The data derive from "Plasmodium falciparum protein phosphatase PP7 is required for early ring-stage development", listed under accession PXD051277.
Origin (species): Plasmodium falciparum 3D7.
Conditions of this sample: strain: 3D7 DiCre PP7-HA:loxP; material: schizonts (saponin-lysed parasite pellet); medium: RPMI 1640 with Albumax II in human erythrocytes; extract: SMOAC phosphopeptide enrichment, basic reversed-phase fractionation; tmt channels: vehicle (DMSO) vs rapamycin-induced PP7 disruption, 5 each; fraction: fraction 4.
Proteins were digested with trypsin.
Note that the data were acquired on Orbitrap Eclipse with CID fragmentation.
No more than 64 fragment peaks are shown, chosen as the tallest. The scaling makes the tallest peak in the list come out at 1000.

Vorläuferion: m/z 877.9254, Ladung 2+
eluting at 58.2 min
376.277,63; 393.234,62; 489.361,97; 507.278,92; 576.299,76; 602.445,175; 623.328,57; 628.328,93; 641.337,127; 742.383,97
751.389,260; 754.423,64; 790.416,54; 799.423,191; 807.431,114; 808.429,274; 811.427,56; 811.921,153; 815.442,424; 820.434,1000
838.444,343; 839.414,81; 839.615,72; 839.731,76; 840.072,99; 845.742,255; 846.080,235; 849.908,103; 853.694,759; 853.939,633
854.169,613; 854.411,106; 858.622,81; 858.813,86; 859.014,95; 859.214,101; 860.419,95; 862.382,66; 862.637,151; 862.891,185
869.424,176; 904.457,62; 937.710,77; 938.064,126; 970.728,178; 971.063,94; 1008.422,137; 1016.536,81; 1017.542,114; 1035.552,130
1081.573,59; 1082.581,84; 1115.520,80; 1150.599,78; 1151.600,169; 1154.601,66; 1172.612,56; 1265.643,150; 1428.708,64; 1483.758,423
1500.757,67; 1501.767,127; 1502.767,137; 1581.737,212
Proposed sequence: [TMT6plex]-YNS[Phospho]NNVIHTIDR
P(correct): 0.90
Calculated monoisotopic mass: 1753.8352 Da | Error: +0.6 ppm | Intensity explained: 6% | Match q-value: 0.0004 | Source protein: Protein phosphatase PPM4, putative (PF3D7_1249300, Q8I4U1) | Location: 636-647 | Organism: Plasmodium falciparum | Residues the ladder does not order: N4-V6, H8-R12
Labelled peaks:
376.277,63 ?; 393.234,62 b1; 489.361,97 ?; 507.278,92 b2; 576.299,76 b3-H3PO4; 602.445,175 ?; 623.328,57 y5-H2O; 628.328,93 ?; 641.337,127 y5; 742.383,97 ?
751.389,260 ?; 754.423,64 y6; 790.416,54 ?; 799.423,191 ?; 807.431,114 ?; 808.429,274 ?; 811.427,56 ?; 811.921,153 ?; 815.442,424 ?; 820.434,1000 ?
838.444,343 ?; 839.414,81 ?; 839.615,72 ?; 839.731,76 ?; 840.072,99 ?; 845.742,255 ?; 846.080,235 ?; 849.908,103 ?; 853.694,759 ?; 853.939,633 ?
854.169,613 ?; 854.411,106 ?; 858.622,81 ?; 858.813,86 ?; 859.014,95 ?; 859.214,101 ?; 860.419,95 ?; 862.382,66 ?; 862.637,151 ?; 862.891,185 ?
869.424,176 ?; 904.457,62 ?; 937.710,77 ?; 938.064,126 ?; 970.728,178 ?; 971.063,94 ?; 1008.422,137 ?; 1016.536,81 b7-H3PO4; 1017.542,114 ?; 1035.552,130 ?
1081.573,59 y9; 1082.581,84 ?; 1115.520,80 ?; 1150.599,78 y10-H3PO4; 1151.600,169 ?; 1154.601,66 ?; 1172.612,56 ?; 1265.643,150 ?; 1428.708,64 ?; 1483.758,423 ?
1500.757,67 ?; 1501.767,127 ?; 1502.767,137 ?; 1581.737,212 ?